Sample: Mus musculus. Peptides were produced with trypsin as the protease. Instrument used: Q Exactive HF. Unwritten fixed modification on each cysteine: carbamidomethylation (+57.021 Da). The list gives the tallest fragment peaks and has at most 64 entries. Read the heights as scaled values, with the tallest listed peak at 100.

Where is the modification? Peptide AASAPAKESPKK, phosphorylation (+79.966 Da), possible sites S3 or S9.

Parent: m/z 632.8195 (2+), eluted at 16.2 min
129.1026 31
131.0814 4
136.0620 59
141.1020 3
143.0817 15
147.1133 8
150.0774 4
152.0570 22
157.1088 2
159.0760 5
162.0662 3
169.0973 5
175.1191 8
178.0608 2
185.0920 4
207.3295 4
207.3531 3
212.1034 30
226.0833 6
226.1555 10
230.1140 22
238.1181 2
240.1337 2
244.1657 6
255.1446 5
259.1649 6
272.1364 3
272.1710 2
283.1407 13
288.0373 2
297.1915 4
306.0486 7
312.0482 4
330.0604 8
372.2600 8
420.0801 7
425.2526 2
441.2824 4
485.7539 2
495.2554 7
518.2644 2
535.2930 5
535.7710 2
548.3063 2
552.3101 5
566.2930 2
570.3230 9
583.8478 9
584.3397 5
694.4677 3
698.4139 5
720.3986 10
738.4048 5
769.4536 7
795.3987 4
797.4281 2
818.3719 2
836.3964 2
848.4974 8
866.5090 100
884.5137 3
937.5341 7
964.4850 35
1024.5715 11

The answer is S9, corresponding to AASAPAKES[+79.9663]PKK. The modification must be on S9, not on S3, to fit b3+ at 230.1140, y9++ at 518.2644 and y8+ at 964.4850.

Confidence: 98%
Labelled peaks:
129.1026	y1-H2O+
131.0814	internal-AS-CO
141.1020	internal-AP-CO
143.0817	b2+
147.1133	y1+
159.0760	internal-AS
169.0973	internal-AP
212.1034	b3-H2O+
226.1555	internal-PK
230.1140	b3+
240.1337	internal-APA
283.1407	b4-H2O+
297.1915	internal-PAK
372.2600	y3+
441.2824	y4-H3PO4+
518.2644	y9++
548.3063	y11-H3PO4++
570.3230	y5-H3PO4+
698.4139	y6-H3PO4+
769.4536	y7-H3PO4+
795.3987	b9-H3PO4+
866.5090	y8-H3PO4+
964.4850	y8+
1024.5715	y10-H3PO4+